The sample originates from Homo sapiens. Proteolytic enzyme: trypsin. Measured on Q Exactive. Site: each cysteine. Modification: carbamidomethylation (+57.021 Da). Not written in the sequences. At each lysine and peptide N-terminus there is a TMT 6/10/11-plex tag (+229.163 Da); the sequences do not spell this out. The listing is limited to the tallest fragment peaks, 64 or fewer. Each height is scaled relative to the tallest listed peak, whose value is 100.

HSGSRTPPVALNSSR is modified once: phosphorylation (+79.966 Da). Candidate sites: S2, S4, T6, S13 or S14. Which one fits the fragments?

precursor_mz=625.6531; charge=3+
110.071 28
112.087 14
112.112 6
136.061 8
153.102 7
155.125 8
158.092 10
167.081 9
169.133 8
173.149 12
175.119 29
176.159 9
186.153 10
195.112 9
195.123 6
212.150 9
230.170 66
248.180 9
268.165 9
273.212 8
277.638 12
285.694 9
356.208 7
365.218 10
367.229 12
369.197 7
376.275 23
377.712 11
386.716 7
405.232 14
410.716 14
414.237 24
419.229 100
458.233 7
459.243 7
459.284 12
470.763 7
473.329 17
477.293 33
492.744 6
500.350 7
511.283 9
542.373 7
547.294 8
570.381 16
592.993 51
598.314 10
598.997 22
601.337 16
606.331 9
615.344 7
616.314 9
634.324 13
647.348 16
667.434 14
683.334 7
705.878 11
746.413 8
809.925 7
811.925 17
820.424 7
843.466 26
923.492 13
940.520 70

The modification is assigned to T6: HSGSRT[Phospho]PPVALNSSR. The ion evidence from b5(2+) at 377.712 and b4 at 598.314 matches a modified T6 and not a modification on S4. Placement on T6 fits b5(2+) at 377.712, b3 at 511.283 and b4 at 598.314; placement on S2 does not. y6 at 647.348, y8 at 843.466 and y9 at 940.520 can be explained by T6 but not by S13.

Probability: 99%
Peak assignments:
110.071: immonium H
112.087: immonium R-NH3
158.092: y1-NH3
175.119: y1
195.112: internal-PP
230.170: tag ion
268.165: internal-PVA
365.218: internal-PPVA
367.229: b1
369.197: b5-NH3(2+)
377.712: b5(2+)
419.229: b6-H3PO4(2+)
470.763: y9(2+)
511.283: b3
592.993: precursor-H3PO4(3+)
598.314: b4
601.337: b10-H3PO4(2+)
647.348: y6
705.878: y14-H3PO4(2+)
746.413: y7
843.466: y8
923.492: y9-NH3
940.520: y9